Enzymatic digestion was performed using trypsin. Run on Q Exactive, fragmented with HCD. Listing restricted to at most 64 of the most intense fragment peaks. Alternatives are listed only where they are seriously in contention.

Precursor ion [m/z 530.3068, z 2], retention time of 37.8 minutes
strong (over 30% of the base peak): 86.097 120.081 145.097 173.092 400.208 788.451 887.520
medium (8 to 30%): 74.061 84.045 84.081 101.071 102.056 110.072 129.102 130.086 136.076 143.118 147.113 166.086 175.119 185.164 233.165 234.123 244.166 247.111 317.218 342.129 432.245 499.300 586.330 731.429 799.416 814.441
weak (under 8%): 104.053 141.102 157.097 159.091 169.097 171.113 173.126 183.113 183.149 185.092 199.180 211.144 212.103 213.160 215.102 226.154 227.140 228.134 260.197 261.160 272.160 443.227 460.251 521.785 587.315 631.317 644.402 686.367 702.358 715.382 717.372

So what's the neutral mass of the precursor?
Subtract 1.00728 from the m/z and multiply the result by 2: 1058.599 Da.

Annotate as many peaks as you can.
mz,ion
74.061,a1
84.081,imm(K-NH3)
86.097,imm(L/I)
129.102,y1-H2O
130.086,y1-NH3
143.118,int. AV-CO
145.097,a2
147.113,y1
157.097,int. VG
171.113,int. AV
173.092,b2
185.164,int. IV-CO
213.160,int. IV
215.102,int. VD
228.134,int. AVG
244.166,a3
260.197,y2
272.160,b3
317.218,y3
432.245,y4
644.402,y6
731.429,y7
788.451,y8
887.520,y9

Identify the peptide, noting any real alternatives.
TAVGSIVDGLK
Estimated probability: 99%

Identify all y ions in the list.
y1, y2, y3, y4, y6, y7, y8 and y9.

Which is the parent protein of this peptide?
2-hydroxyacyl-CoA lyase (PSYICH_LOCUS10580, A0A9P0D4C9), residues 317 to 327.

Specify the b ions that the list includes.
b2 and b3.

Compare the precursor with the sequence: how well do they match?
The theoretical m/z is 530.3059, which gives an error of +1.8 ppm.